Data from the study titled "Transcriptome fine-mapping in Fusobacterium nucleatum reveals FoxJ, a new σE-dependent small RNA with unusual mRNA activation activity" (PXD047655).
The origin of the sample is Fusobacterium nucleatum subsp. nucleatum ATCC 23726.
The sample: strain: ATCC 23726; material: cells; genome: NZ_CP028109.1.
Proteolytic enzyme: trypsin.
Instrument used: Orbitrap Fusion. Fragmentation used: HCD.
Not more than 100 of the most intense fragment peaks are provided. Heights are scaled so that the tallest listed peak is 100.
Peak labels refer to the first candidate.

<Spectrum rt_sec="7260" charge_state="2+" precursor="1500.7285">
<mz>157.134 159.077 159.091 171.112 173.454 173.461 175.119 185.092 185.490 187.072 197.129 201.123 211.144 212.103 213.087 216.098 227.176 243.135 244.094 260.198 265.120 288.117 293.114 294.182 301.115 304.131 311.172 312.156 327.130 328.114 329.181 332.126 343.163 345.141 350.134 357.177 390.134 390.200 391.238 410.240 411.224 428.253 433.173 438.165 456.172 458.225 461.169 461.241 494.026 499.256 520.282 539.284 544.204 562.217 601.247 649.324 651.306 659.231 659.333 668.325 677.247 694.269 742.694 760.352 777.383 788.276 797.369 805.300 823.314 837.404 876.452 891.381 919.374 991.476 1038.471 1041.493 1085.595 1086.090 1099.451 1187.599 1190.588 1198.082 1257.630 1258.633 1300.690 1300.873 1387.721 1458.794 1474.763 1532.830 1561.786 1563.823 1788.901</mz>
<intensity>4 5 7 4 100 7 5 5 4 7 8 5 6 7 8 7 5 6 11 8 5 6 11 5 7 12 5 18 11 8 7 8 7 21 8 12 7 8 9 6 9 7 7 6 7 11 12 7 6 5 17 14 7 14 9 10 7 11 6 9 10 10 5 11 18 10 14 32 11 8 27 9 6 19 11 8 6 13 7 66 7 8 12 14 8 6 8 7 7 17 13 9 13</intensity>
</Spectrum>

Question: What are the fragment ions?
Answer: 260.198 -> y2 +LK | 391.238 -> y3 +M | 520.282 -> y4 +E | 649.324 -> y5 +E | 777.383 -> y6 +Q | 876.452 -> y7 +V | 991.476 -> y8 +D | 1187.599 -> y10 +PV | 1300.690 -> y11 +L | 1387.721 -> y12 +S | 1474.763 -> y13 +S | 1561.786 -> y14 +S | 1788.901 -> y17 +GGL | 187.072 -> b2 +EG | 350.134 -> b3 +Y | 694.269 -> b6 +ETN | 823.314 -> b7 +E | 1099.451 -> b9 +IY | 760.352 -> y6-NH3 | 332.126 -> b3-H2O | 461.169 -> b4-H2O | 562.217 -> b5-H2O | 677.247 -> b6-NH3 | 805.300 -> b7-H2O | 919.374 -> b8-NH3 | 159.077 -> a2 | 312.156 -> internal-PVD | 327.130 -> internal-ETN-H2O | 343.163 -> internal-DVQ | 345.141 -> internal-ETN | 357.177 -> internal-NEI | 390.134 -> internal-EEM | 411.224 -> internal-PVDV | 458.225 -> internal-TNEI | 539.284 -> internal-PVDVQ | 668.325 -> internal-PVDVQE

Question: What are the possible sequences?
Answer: EGYETNEIYLGGLSSSLPVDVQEEMLK [99%]

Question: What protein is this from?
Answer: tRNA uridine 5-carboxymethylaminomethyl modification enzyme MnmG 2 (mnmG2, Q8RI88), residues 304 to 330.

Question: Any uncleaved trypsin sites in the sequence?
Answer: None present.

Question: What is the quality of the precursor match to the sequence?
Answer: The m/z calculates to 1500.7234, so the error is +3.4 ppm.